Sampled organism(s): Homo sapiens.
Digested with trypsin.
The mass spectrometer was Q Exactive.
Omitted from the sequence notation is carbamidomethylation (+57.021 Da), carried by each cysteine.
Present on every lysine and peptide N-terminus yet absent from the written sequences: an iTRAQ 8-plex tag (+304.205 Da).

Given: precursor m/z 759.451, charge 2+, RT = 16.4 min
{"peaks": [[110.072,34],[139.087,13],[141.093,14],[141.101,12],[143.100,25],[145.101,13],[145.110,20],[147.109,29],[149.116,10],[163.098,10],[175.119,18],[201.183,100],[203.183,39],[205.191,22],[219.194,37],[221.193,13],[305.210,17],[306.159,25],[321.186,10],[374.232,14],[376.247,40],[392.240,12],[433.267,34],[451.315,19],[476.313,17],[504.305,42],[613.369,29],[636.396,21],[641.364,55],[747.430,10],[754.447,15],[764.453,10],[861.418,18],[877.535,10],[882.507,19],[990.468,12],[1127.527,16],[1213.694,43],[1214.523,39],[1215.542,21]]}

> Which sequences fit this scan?
AGAHLQGGAK
Match probability: 99%
Competing matches: none found

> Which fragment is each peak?
641.364  b4
504.305  b3
376.247  b1
110.072  immonium H
433.267  b2
613.369  a4
636.396  y4
451.315  y1
882.507  b6
305.210  whole tag
476.313  a3
754.447  b5
747.430  y5-NH3
764.453  y5
877.535  y6

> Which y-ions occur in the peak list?
y1, y4, y5 and y6.

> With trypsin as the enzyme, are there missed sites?
There are none.

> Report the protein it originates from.
Glyceraldehyde-3-phosphate dehydrogenase (GAPDH, P04406), residues 108 to 117.

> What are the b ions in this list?
b1, b2, b3, b4, b5 and b6.